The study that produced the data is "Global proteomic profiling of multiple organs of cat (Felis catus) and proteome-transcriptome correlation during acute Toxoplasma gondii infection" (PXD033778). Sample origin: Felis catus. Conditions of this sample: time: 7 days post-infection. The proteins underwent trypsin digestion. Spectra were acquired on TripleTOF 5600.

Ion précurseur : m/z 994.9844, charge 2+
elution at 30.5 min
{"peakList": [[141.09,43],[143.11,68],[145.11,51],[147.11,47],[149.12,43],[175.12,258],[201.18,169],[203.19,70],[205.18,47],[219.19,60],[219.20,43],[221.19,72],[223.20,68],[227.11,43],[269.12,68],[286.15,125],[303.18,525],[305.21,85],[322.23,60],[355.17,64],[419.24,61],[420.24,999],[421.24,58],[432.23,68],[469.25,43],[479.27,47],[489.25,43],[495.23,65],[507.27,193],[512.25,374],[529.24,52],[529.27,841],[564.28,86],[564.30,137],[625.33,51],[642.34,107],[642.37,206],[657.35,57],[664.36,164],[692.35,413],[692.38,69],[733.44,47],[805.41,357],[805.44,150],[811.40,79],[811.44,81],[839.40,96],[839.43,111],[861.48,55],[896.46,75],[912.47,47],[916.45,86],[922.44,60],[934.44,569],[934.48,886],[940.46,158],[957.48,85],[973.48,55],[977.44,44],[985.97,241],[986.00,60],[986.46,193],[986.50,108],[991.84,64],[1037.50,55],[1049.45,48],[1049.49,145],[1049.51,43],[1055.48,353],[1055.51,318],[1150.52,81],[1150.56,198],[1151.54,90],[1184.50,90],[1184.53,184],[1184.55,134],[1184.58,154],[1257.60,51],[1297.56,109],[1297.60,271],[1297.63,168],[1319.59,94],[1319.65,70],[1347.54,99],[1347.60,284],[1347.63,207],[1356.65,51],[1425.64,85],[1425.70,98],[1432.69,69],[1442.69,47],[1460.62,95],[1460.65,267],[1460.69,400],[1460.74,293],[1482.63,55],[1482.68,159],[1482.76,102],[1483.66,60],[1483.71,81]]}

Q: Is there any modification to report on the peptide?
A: Yes, record an iTRAQ 8-plex tag on the N-terminus.

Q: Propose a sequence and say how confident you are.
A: [iTRAQ8plex]-DSGQFTDEYLPEQR (0.99)

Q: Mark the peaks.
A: 175.12 (y1), 286.15 (y2-NH3), 303.18 (y2), 420.24 (b1), 432.23 (y3), 479.27 (a2), 507.27 (b2), 512.25 (y4-NH3), 529.27 (y4), 564.30 (b3), 625.33 (y5-NH3), 664.36 (a4), 692.35 (b4), 805.41 (y6), 839.43 (b5), 916.45 (y7-H2O), 934.48 (y7), 940.46 (b6), 985.97 (precursor-H2O++), 986.46 (precursor-NH3++), 1037.50 (b7-H2O), 1049.49 (y8), 1055.51 (b7), 1150.56 (y9), 1184.53 (b8), 1297.60 (y10), 1347.60 (b9), 1425.64 (y11), 1432.69 (a10), 1442.69 (b10-H2O), 1460.69 (b10), 1482.68 (y12)

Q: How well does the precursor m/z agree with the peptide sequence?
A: Error +5.6 ppm vs. calculated m/z 994.9788.

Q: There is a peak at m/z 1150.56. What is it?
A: The ion observed at m/z 1150.56 is y9. It represents the last 9 residues (TDEYLPEQR), charge 1+.